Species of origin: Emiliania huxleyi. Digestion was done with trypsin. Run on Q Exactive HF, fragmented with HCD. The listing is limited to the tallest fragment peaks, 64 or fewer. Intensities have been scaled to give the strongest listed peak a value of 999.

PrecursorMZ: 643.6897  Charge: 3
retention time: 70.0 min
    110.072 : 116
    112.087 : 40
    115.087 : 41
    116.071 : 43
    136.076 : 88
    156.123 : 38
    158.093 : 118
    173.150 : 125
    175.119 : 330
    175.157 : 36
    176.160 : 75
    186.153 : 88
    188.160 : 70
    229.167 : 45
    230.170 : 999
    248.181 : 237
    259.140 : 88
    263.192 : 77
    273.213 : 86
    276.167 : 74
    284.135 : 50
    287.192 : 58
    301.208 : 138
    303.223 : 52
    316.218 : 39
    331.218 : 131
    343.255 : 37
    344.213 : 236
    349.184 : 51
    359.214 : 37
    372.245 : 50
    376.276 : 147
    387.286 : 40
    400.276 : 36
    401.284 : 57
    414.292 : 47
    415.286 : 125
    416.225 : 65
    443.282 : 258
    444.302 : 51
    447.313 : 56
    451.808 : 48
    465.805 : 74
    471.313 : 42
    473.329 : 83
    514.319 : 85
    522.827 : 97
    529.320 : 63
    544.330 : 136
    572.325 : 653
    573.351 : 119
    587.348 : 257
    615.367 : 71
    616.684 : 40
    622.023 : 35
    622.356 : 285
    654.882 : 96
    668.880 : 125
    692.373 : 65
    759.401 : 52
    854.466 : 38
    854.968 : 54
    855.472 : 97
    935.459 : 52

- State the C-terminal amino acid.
  R, arginine.

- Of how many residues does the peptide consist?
  Number of residues: 12.

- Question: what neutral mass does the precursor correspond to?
  The calculation (m/z − 1.00728) × 3 returns 1928.047 Da.

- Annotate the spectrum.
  [(175.119, "y1"), (276.167, "y2"), (331.218, "b1"), (444.302, "b2"), (401.284, "b3^2"), (465.805, "b4^2"), (522.827, "b5^2"), (587.348, "b6^2"), (668.880, "b7^2"), (158.093, "y1-NH3"), (259.140, "y2-NH3"), (416.225, "y4-CH4SO"), (692.373, "y6-CH4SO"), (935.459, "y8-CH4SO"), (303.223, "a1"), (622.356, "p-CH4SO^3"), (112.087, "immonium R-NH3"), (136.076, "immonium Y"), (230.170, "cleaved tag")]

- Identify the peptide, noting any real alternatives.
  1. (tmt)-TLK(tmt)ENEYIGM(ox)TR: almost certain, 99%